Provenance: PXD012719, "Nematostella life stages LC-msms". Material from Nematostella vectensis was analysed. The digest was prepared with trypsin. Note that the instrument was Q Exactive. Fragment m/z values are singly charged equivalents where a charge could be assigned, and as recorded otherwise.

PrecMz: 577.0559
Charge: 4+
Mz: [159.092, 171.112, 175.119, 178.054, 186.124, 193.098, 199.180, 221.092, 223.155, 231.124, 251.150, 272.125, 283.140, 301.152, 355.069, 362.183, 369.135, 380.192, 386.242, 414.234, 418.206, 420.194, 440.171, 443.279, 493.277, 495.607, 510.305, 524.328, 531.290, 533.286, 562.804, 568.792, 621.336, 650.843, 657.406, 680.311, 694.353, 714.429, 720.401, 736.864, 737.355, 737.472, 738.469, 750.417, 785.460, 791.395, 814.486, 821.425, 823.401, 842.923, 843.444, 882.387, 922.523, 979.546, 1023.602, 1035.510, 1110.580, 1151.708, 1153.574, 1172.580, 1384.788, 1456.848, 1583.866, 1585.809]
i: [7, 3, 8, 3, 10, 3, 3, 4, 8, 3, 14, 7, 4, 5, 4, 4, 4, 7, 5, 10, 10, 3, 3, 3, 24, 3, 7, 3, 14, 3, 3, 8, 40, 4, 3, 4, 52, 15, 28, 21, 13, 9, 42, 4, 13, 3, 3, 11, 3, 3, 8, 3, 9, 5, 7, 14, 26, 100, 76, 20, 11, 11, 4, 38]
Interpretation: HIEIQVIGDKHGNAVYLNER (99%)
PTMs: none | Precursor mass error: -1.3 ppm | Explained intensity: 40% | Cleavages seen: 13 of 19 | Protein match: Propionyl-CoA carboxylase alpha chain, mitochondrial (NEMVEDRAFT_v1g171935, A7SLP5) | Location: 244-263 | Organism: Nematostella vectensis | Neutral mass: 2304.194 Da
Peak identities:
175.12  y1
418.21  y3
531.29  y4
694.35  y5
1035.51  y9
1172.58  y10
650.84  y11 2+
736.86  y13 2+
1585.81  y14
251.15  b2
380.19  b3
493.28  b4
621.34  b5
720.40  b6
362.18  b3-H2O
223.16  a2
301.15  internal-GDK
414.23  internal-IGDK